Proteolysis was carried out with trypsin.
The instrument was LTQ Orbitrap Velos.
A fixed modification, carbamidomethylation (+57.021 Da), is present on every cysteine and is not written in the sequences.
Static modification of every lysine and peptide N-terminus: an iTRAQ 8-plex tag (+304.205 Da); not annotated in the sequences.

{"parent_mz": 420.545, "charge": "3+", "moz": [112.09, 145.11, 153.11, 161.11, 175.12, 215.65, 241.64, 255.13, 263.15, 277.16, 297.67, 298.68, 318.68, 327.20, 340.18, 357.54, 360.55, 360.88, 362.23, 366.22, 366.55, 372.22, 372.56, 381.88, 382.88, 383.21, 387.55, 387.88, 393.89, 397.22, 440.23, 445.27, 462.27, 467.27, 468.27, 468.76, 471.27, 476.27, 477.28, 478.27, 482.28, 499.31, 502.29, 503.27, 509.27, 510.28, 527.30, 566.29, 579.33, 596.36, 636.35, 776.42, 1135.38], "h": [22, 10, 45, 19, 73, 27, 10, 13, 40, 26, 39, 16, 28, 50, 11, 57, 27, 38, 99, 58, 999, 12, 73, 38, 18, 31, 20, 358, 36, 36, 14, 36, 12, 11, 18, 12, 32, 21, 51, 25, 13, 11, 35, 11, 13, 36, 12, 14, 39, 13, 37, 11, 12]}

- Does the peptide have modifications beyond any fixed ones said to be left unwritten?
  Yes. Modification entry: oxidation on M2 and phosphorylation on S5.

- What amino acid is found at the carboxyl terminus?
  Arginine [R].

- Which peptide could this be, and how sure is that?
  GM(+15.99)GPS(+79.97)VRR
How sure: 99%

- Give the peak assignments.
  387.88 [precursor-H3PO4 3+], 362.23 [b1], 175.12 [y1], 327.20 [y6-H3PO4 2+], 502.29 [b3-CH4SO], 215.65 [y3 2+], 112.09 [R-NH3 immonium], 298.68 [y5-H3PO4 2+], 566.29 [b3], 596.36 [y5-H3PO4], 509.27 [b2], 499.31 [y4-H3PO4]

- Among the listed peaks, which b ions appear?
  b1, b2 and b3.

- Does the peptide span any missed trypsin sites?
  1; cleavage was missed after R7.

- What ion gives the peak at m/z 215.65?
  Peak m/z 215.65 -> y3 2+: the last 3 residues (VRR), charge 2+.